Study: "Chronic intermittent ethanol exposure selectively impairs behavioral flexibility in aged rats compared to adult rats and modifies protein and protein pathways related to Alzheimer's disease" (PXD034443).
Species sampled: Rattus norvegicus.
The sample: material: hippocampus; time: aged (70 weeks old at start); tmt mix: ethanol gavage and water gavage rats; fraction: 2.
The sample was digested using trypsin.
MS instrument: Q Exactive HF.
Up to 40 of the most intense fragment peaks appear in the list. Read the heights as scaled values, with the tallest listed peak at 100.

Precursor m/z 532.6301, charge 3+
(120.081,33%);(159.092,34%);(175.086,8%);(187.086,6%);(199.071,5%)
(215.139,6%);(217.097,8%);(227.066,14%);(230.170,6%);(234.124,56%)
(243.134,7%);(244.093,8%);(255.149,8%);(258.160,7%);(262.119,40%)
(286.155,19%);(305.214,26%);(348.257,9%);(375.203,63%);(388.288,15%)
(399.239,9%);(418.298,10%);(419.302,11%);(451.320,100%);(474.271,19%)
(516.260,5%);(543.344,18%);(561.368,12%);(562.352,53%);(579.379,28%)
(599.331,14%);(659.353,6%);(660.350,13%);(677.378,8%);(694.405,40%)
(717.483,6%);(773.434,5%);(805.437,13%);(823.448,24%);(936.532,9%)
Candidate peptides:
- NFIVWLEDQK[TMTpro] (confidence 0.99)
Formula: C69[13C]7H115N15[15N]2O20
Observed mass: 1594.868 Da
Order not shown by the fragments: N1-F2
Peak identities:
(120.081,33%) imm. F;(159.092,34%) imm. W;(175.086,8%) ?;(187.086,6%) ?;(199.071,5%) ?
(215.139,6%) internal LE-28;(217.097,8%) ?;(227.066,14%) ?;(230.170,6%) ?;(234.124,56%) a2
(243.134,7%) internal LE;(244.093,8%) internal DQ;(255.149,8%) ?;(258.160,7%) internal VW-28;(262.119,40%) b2
(286.155,19%) internal VW;(305.214,26%) cleaved tag;(348.257,9%) ?;(375.203,63%) b3;(388.288,15%) ?
(399.239,9%) internal IVW;(418.298,10%) ?;(419.302,11%) ?;(451.320,100%) y1;(474.271,19%) b4
(516.260,5%) ?;(543.344,18%) ?;(561.368,12%) y2-18;(562.352,53%) y2-17;(579.379,28%) y2
(599.331,14%) ?;(659.353,6%) ?;(660.350,13%) b5;(677.378,8%) y3-17;(694.405,40%) y3
(717.483,6%) ?;(773.434,5%) b6;(805.437,13%) y4-18;(823.448,24%) y4;(936.532,9%) y5